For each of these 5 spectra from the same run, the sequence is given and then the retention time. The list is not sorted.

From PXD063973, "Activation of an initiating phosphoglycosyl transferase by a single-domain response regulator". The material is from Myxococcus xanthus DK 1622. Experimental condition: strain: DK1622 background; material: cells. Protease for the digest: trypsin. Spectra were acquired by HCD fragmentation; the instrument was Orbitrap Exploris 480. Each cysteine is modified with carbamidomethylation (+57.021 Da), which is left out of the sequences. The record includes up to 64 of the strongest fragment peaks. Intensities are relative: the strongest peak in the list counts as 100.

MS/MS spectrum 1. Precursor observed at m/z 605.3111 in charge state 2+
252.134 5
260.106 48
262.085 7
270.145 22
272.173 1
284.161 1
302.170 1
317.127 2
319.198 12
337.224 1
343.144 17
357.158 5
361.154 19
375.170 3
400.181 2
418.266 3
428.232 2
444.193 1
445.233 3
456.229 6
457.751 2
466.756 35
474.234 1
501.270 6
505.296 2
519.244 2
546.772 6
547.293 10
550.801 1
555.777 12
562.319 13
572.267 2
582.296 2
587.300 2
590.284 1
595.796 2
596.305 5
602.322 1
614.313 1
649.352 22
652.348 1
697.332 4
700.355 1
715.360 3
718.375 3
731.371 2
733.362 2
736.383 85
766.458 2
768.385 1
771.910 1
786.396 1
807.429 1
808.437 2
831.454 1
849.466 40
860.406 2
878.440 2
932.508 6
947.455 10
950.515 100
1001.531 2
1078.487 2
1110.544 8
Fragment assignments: [(319.198, "y3 +TAK"), (418.266, "y4 +V"), (505.296, "y5 +S"), (562.319, "y6 +G"), (649.352, "y7 +S"), (736.383, "y8 +S"), (849.466, "y9 +I"), (950.515, "y10 +T"), (1110.544, "y11 +C"), (555.777, "y11++"), (260.106, "b2 +VC"), (361.154, "b3 +T"), (474.234, "b4 +I"), (302.170, "y3-NH3"), (718.375, "y8-H2O"), (831.454, "y9-H2O"), (932.508, "y10-H2O"), (466.756, "y10-H2O++"), (546.772, "y11-H2O++"), (343.144, "b3-H2O"), (456.229, "b4-H2O"), (596.305, "precursor-H2O++"), (262.085, "internal CT"), (357.158, "internal CTI-H2O"), (375.170, "internal CTI")]
Peptide call: VCTISSGSVTAK (confident, 99%)
tR = 12.9 min

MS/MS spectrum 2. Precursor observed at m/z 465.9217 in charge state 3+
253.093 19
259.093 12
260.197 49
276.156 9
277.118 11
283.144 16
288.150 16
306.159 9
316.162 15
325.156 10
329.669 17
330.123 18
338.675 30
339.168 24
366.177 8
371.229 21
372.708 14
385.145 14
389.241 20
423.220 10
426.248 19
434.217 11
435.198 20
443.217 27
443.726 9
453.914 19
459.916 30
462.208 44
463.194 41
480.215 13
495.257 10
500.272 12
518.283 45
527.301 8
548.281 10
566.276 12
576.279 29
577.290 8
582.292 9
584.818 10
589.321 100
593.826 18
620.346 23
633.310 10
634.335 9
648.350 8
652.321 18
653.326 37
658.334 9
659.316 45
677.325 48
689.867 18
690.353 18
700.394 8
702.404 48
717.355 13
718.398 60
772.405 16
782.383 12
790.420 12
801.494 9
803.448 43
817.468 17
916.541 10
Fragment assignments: [(260.197, "y2 +LK"), (389.241, "y3 +E"), (518.283, "y4 +E"), (589.321, "y5 +A"), (702.404, "y6 +L"), (803.448, "y7 +T"), (916.541, "y8 +L"), (527.301, "y9++ +H"), (584.818, "y10++ +D"), (480.215, "b4"), (371.229, "y3-H2O"), (500.272, "y4-H2O"), (462.208, "b4-H2O"), (463.194, "b4-NH3"), (576.279, "b5-NH3"), (288.150, "b5-H2O++"), (677.325, "b6-NH3"), (338.675, "b6-H2O++"), (339.168, "b6-NH3++"), (790.420, "b7-NH3"), (495.257, "b9-H2O++"), (459.916, "precursor-H2O+++"), (253.093, "internal DH"), (259.093, "internal EE"), (366.177, "internal DHL"), (443.217, "internal LAEE")]
Peptide call: QVDHLTLAEELK (confident, 99%)
tR = 21.4 min

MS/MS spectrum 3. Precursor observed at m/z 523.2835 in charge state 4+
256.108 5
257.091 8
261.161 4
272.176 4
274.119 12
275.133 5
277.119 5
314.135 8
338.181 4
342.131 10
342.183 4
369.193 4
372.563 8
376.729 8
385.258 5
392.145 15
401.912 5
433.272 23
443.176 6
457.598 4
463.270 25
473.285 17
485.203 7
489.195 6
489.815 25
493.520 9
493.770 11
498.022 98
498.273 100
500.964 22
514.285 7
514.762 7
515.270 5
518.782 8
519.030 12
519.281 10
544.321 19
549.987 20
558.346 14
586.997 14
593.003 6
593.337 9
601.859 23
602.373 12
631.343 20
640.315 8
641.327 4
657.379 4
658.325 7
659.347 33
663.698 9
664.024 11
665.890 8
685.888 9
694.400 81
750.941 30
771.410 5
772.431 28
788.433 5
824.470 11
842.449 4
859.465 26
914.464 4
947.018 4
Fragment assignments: [(385.258, "y3 +PLR"), (376.729, "y7++"), (433.272, "y8++ +L"), (489.815, "y9++ +L"), (558.346, "y10++ +H"), (372.563, "y10+++"), (601.859, "y11++ +S"), (665.890, "y12++ +Q"), (694.400, "y13++ +G"), (463.270, "y13+++"), (750.941, "y14++ +I"), (500.964, "y14+++"), (824.470, "y15++ +F"), (549.987, "y15+++"), (593.003, "y16+++ +E"), (631.343, "y17+++ +D"), (663.698, "y18+++ +P"), (498.022, "y18++++"), (314.135, "b3 +TPD"), (443.176, "b4 +E"), (657.379, "y12-NH3++"), (685.888, "y13-NH3++"), (518.782, "precursor-H2O++++"), (519.030, "precursor-NH3++++"), (261.161, "internal FI"), (277.119, "internal EF"), (338.181, "internal SHL"), (342.131, "internal PDE"), (392.145, "internal DEF"), (489.195, "internal PDEF"), (498.273, "y18++++ 13C"), (519.281, "precursor-NH3++++ 13C"), (593.337, "y16+++ 13C")]
Peptide call: TPDEFIGQSHLLGPGRPLR (confident, 99%)
tR = 23.6 min

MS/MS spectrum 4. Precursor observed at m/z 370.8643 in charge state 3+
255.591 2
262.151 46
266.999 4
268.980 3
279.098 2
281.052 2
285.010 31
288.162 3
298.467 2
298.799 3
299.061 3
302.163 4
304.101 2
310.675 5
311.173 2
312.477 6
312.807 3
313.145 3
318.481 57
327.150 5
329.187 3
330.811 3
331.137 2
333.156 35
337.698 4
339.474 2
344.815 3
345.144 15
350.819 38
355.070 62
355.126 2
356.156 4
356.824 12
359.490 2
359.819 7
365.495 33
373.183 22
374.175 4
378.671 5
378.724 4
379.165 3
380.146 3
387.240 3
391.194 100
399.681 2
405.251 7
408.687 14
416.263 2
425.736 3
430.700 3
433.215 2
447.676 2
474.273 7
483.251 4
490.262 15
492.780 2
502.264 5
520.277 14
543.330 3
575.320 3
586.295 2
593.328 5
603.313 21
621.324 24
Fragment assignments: [(262.151, "y2 +SR"), (391.194, "y3 +E"), (490.262, "y4 +V"), (405.251, "b3 +KLY"), (520.277, "b4 +D"), (621.324, "b5 +T"), (373.183, "y3-H2O"), (387.240, "b3-H2O"), (502.264, "b4-H2O"), (603.313, "b5-H2O"), (302.163, "b5-H2O++"), (593.328, "a5"), (380.146, "internal YDT")]
Peptide call: KLYDTVESR (confident, 99%)
tR = 11.4 min

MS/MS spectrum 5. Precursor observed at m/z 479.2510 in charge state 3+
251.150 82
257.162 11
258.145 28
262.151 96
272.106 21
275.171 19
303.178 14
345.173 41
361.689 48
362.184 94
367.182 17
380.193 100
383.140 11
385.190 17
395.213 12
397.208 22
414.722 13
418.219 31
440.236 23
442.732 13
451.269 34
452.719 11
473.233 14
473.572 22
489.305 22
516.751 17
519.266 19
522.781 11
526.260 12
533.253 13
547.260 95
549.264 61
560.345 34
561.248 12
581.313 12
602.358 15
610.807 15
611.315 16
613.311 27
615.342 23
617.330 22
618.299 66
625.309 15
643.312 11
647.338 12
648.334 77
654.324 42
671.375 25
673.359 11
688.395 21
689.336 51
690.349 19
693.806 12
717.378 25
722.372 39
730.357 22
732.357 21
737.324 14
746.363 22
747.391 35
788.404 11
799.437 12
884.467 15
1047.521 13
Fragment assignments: [(262.151, "y2 +SR"), (549.264, "y5 +ATD"), (648.334, "y6 +V"), (747.391, "y7 +V"), (884.467, "y8 +H"), (442.732, "y8++"), (1047.521, "y9 +Y"), (654.324, "y11++ +PY"), (689.336, "b5"), (345.173, "b5++"), (788.404, "b6 +V"), (473.572, "precursor-NH3+++"), (561.248, "internal PYYH")]
Peptide call: KPYYHVVATDSR (confident, 99%)
Further peaks fit a co-eluting peptide: RFNEAQQATIQK/3 at m/z 478.59, with y2 275.171, b3 418.219, y4 489.305, b4 547.260, b5 618.299, y6 688.395
tR = 10.8 min